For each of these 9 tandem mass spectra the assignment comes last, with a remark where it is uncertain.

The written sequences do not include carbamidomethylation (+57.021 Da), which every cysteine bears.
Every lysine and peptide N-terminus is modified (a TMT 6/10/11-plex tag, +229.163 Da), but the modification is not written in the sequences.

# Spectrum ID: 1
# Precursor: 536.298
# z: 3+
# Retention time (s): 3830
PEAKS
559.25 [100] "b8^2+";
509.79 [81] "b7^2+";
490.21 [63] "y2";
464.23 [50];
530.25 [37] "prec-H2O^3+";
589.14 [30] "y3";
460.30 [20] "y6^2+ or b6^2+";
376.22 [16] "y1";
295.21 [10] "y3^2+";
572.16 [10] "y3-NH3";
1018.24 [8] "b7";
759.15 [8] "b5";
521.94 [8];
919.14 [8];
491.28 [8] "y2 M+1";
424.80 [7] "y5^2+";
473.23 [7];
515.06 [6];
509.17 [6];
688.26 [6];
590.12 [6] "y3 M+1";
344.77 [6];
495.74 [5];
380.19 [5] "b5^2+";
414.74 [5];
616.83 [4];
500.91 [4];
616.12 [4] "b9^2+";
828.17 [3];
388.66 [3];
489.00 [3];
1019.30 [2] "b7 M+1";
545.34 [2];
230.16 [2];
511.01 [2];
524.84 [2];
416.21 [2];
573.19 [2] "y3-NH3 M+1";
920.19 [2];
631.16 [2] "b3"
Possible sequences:
1. CLQGACVVNK | 0.99
Modified residues: only the fixed ones
Elemental formula: C62[13C]8H121N17[15N]2O19S2
Precursor neutral mass: 1605.872 Da

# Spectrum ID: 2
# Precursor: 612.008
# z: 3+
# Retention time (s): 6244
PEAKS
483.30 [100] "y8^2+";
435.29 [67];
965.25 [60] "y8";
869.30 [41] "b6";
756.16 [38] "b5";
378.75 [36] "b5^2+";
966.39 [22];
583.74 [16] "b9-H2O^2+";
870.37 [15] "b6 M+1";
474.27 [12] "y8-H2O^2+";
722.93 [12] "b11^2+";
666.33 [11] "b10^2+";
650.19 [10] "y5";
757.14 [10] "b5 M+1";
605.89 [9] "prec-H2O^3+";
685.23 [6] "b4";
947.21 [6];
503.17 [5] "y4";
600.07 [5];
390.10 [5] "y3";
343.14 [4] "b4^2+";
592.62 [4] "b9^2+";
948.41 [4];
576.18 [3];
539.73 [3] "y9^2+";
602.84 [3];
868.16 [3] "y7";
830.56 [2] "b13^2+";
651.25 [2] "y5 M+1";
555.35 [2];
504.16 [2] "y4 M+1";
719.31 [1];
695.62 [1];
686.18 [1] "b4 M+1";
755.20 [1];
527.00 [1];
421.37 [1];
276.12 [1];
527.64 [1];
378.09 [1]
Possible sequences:
1. DLLNALPSMFINTR | 0.99
Modified residues: only the fixed ones
Elemental formula: C79[13C]4H137N20[15N]O23S
Precursor neutral mass: 1833.002 Da

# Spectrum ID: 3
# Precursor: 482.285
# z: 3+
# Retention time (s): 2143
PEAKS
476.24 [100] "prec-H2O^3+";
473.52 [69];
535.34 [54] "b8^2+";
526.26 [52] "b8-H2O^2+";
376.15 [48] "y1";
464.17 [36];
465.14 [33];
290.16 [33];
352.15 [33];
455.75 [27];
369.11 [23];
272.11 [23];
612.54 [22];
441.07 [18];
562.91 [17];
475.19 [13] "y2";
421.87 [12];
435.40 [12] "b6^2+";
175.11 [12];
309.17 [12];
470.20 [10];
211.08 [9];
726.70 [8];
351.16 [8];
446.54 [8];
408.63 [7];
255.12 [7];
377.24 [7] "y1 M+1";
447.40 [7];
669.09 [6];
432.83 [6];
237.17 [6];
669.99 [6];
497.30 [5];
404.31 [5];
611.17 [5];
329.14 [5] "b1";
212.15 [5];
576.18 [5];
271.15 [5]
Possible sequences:
1. VPGQEETVK | 0.98
Modified residues: only the fixed ones
Elemental formula: C58[13C]8H111N13[15N]2O20
Precursor neutral mass: 1443.833 Da

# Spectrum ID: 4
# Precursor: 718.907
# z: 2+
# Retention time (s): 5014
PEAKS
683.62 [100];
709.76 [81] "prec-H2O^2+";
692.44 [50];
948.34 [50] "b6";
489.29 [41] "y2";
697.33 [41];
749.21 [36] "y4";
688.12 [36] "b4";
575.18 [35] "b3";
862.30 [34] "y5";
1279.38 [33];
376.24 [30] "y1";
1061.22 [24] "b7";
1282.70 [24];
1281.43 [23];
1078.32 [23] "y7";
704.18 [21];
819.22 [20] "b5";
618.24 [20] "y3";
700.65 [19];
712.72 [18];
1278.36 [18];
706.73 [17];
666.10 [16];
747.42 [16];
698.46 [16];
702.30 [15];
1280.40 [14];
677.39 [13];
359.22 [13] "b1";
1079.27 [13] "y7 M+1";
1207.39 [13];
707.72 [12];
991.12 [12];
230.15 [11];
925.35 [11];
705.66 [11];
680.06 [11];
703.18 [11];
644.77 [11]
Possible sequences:
1. ESEIMELK | 0.99
Modified residues: only the fixed ones
Elemental formula: C57[13C]8H111N11[15N]2O20S
Precursor neutral mass: 1435.799 Da

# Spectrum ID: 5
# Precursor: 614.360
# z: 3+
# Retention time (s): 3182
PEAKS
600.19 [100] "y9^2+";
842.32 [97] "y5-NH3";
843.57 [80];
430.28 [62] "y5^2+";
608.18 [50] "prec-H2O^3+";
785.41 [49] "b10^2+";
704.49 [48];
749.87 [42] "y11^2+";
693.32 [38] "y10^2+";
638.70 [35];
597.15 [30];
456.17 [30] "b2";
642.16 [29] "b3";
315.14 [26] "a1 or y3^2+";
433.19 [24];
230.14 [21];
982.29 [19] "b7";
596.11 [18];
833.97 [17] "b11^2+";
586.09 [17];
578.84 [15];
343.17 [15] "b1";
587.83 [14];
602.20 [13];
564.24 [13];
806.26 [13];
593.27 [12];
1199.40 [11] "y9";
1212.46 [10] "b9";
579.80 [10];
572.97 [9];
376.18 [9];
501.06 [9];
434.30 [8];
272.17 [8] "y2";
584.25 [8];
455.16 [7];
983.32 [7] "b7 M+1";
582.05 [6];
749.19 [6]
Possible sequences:
1. IIWPGGETEKPR | 0.99
Modified residues: only the fixed ones
Elemental formula: C79[13C]8H139N19[15N]2O22
Precursor neutral mass: 1840.058 Da

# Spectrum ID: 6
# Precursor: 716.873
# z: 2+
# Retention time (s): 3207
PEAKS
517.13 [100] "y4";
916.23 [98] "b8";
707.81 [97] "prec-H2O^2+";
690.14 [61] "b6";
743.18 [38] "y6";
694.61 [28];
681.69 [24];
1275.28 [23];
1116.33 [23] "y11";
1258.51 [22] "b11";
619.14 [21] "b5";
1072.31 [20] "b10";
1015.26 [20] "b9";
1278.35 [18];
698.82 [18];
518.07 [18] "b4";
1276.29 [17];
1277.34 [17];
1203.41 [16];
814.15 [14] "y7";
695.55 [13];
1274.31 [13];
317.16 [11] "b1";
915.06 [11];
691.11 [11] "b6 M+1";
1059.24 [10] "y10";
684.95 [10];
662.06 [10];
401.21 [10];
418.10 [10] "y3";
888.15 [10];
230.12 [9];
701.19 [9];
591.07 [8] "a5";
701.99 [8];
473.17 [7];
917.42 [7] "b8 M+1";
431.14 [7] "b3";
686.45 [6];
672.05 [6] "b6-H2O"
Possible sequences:
1. SGGSTAPEVGWR | 0.99
Modified residues: only the fixed ones
Elemental formula: C59[13C]4H98N17[15N]O20
Precursor neutral mass: 1431.731 Da

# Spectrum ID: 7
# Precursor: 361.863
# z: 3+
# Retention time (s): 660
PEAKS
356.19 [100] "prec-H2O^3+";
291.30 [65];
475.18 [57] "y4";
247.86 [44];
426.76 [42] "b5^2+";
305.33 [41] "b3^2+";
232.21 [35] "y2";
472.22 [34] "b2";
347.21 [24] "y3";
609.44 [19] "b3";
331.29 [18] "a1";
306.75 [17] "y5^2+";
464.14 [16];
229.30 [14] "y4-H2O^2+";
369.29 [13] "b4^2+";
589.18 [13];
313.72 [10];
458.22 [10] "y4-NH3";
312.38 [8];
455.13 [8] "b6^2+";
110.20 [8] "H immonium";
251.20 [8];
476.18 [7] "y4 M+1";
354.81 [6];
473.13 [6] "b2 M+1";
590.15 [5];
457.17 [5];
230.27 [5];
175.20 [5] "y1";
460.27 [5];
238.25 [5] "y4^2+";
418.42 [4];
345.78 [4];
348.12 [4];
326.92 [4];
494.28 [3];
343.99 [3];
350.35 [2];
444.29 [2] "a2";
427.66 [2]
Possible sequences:
1. ELHQDGR | 0.99
Modified residues: only the fixed ones
Elemental formula: C42[13C]4H75N14[15N]O15
Precursor neutral mass: 1082.567 Da

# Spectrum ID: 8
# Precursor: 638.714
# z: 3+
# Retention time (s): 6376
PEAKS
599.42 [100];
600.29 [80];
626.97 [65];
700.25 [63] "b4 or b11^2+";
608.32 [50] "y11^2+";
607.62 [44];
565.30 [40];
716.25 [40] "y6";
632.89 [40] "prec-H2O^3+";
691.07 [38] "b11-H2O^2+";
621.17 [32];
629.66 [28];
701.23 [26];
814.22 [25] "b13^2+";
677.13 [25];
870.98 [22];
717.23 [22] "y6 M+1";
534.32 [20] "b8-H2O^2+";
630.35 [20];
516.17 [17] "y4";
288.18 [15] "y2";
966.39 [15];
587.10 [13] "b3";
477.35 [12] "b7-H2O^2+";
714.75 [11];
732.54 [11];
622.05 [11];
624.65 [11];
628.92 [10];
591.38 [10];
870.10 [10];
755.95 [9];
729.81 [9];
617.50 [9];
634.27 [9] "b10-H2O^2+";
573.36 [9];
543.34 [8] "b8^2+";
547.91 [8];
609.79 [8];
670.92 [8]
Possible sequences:
1. LPFLPSSNLSLDILR | 0.90
Modified residues: only the fixed ones
Elemental formula: C86[13C]4H149N20[15N]O24
Precursor neutral mass: 1913.120 Da

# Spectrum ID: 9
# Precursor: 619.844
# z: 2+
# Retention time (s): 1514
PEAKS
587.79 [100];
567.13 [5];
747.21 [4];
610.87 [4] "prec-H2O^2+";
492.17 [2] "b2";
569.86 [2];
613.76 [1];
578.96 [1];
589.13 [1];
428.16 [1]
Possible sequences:
1. M[+15.9949]DGNSLK | 0.60
Precursor neutral mass: 1237.673 Da

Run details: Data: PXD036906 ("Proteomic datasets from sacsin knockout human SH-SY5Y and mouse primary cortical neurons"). The origin of the sample is Mus musculus. Cleaved with trypsin. Fragmentation | CID. Low-resolution MS/MS; allow 0.5 m/z on fragment masses.